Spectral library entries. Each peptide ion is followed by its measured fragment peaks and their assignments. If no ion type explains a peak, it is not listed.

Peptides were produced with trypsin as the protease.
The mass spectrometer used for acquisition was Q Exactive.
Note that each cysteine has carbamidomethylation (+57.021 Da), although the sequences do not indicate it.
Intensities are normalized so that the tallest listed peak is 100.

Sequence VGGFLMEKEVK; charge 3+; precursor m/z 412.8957
120.082, int 100 (imm. F)
129.103, int 44 (a(2))
147.113, int 33 (y(1))
130.087, int 25 (y(1)-NH3)
763.406, int 22 (y(6))
262.119, int 16 (int GGF)
518.230, int 11 (int MEKE)
240.135, int 11 (int EK-H2O)
357.215, int 9 (y(3)-H2O)
246.181, int 9 (y(2))
177.103, int 8 (int GF-CO)
876.489, int 8 (y(7))
503.320, int 7 (y(4))
205.098, int 6 (int GF)
387.189, int 5 (int EKE)
258.145, int 5 (int EK)
632.363, int 4 (y(5))
375.226, int 4 (y(3))
157.098, int 4 (b(2))
How sure: 99%